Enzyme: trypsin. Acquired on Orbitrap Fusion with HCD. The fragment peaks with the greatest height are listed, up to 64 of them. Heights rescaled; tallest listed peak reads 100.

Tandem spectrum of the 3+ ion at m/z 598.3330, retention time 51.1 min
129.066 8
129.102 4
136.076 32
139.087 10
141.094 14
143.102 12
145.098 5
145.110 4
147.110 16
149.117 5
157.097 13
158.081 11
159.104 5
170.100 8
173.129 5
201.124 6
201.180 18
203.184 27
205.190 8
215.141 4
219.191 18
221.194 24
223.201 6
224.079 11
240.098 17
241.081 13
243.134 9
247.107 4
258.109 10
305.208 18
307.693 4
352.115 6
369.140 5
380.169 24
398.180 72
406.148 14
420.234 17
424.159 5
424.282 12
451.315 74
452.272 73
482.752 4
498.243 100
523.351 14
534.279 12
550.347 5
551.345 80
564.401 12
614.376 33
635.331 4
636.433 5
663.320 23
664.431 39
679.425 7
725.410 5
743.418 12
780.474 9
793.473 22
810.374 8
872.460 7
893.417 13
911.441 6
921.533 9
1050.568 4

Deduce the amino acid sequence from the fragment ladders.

The neutral mass calculated from the precursor m/z 598.3330 and charge 3+ is 1791.977 Da.

y ions read from the C-terminal end; the starting point is water plus a proton (19.018):
y1 451.315: +432.297 = K(+304.21)
y2 614.376: +163.061 = Y
y3 743.418: +129.042 = E
y4 872.460: +129.042 = E
From the last y ion up to MH+: 920.52 = a stretch of undetermined residues

b series, N-terminal residue first, counted from a proton (1.007):
b2 551.345: +550.338 = a gap (could be F + V, after taking off the terminal +304.21, in either order)
b3 664.431: +113.086 = L/I
b4 793.473: +129.042 = E
b5 921.533: +128.060 = Q
b6 1050.568: +129.035 = E
Gap from the last b ion to MH+ - H2O: 724.41 = a stretch of undetermined residues

From these steps alone: <gap 550.338>LEQEEYK[+304.2054]. Any L could be I.

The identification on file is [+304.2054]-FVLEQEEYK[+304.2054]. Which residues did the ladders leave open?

550.338 Da is [+304.2054]-FV, whose residues add up to 550.342.
Its calculated mass is 1791.987 Da, and the precursor gives 1791.977.

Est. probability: 99%
Labelled peaks: 451.32 is y1 | 614.38 is y2 | 307.69 is y2++ | 743.42 is y3 | 872.46 is y4 | 551.35 is b2 | 664.43 is b3 | 793.47 is b4 | 921.53 is b5 | 1050.57 is b6 | 725.41 is y3-H2O | 424.28 is a1 | 523.35 is a2 | 636.43 is a3 | 136.08 is imm. Y | 305.21 is tag ion